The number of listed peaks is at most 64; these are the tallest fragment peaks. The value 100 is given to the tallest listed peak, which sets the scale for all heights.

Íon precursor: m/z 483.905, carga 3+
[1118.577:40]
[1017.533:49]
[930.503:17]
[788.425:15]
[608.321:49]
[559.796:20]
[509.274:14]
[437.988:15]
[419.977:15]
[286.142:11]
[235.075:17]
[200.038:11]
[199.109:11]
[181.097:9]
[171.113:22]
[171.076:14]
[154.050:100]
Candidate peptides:
1. SM[Oxidation]PTSAAADRVAEK (prob. 90%)
Share of listed intensity explained: 67%; Bond coverage: 5 of 13
Annotation:
[1118.577:40] <y11+>
[1017.533:49] <y10+>
[930.503:17] <y9+>
[788.425:15] <y7+>
[608.321:49] <y12++>
[559.796:20] <y11++>
[509.274:14] <y10++>
[437.988:15] <?>
[419.977:15] <?>
[286.142:11] <int PTS>
[235.075:17] <b2+>
[200.038:11] <?>
[199.109:11] <int PT>
[181.097:9] <int PT-H2O>
[171.113:22] <int VA>
[171.076:14] <b2-CH4SO+>
[154.050:100] <?>

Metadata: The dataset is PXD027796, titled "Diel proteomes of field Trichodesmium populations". The sample: organism: Trichodesmium; material: colonies of mixed morphology; setting: open ocean surface, subtropical Atlantic; extract: SDS protein extract, tryptic digest. Protease used: trypsin. The data come from Q Exactive HF.